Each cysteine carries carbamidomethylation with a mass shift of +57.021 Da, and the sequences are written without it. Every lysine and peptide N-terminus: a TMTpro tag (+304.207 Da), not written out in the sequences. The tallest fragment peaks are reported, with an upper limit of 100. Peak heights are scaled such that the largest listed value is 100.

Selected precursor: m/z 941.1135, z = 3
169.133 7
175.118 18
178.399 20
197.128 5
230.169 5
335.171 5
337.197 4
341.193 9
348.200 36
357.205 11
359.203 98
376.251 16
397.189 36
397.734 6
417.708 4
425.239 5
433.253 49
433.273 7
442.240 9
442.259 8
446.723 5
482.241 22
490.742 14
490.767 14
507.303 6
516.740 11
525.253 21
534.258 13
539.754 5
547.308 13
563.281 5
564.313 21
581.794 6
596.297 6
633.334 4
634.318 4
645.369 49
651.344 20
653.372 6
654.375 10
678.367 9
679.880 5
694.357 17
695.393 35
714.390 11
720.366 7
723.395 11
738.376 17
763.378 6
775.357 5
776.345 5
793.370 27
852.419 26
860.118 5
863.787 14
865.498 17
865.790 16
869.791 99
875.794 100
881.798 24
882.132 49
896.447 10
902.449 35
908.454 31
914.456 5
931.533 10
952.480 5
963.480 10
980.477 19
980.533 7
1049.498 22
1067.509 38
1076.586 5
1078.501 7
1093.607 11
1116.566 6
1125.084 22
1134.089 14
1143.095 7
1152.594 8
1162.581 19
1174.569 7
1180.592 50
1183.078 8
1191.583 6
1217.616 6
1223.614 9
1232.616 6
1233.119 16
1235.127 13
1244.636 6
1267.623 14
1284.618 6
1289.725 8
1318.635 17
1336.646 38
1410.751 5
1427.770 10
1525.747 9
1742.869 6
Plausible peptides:
  AGMSSNQSISS[+79.9663]PVLDAVPRT[+79.9663]PSR | confident, 98%
PTMs: phosphorylation on S11 and phosphorylation on T20; Molecular formula: C105[13C]7H192N32[15N]2O44P2S; Calculated mass: 2820.3203 Da; Error: -0.6 ppm; Share of listed intensity explained: 56%; Bonds covered: 18 of 22; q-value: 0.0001; Source protein: Serine/arginine repetitive matrix protein 2 (SRRM2, Q9UQ35); Measured neutral mass: 2820.319 Da; Residues whose order the peaks leave open: P12-V13, P18-T20, P21-S22
Annotation: internal PV-CO 169.133, y1 175.118, internal PV 197.128, y3-H2O 341.193, y6-H3PO4^2+ 348.200, y3 359.203, b1 376.251, y6^2+ 397.189, y7-H3PO4^2+ 397.734, internal PVLD 425.239, y8-H3PO4^2+ 433.253, b2 433.273, y4-H3PO4 442.240, y7^2+ 446.723, y8^2+ 482.241, y9-H3PO4^2+ 490.767, y9^2+ 539.754, y10-H3PO4^2+ 547.308, b3 564.313, y10^2+ 596.297, b4-H2O 633.334, y12-H3PO4^2+ 645.369, b4 651.344, y12^2+ 694.357, y6-H3PO4 695.393, b5-H2O 720.366, b5 738.376, y6-H2O 775.357, y6-NH3 776.345, y6 793.370, b6 852.419, y8-H3PO4 865.498, precursor-H3PO4^3+ 908.454, a7 952.480, y8 963.480, b7 980.477, y9-H3PO4 980.533, b8-H2O 1049.498, b8 1067.509, y9 1078.501, y10-H3PO4 1093.607, a9 1152.594, b9-H2O 1162.581, y10-NH3 1174.569, b9 1180.592, b20-H3PO4^2+ 1183.078, y10 1191.583, b10 1267.623, y12-H3PO4 1289.725, b11-H3PO4 1336.646

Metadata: Source organism: Homo sapiens. The sample: extract: phosphopeptide enrichment (Fe-NTA). The digesting enzyme was trypsin. Data were collected with HCD fragmentation on Orbitrap Fusion Lumos.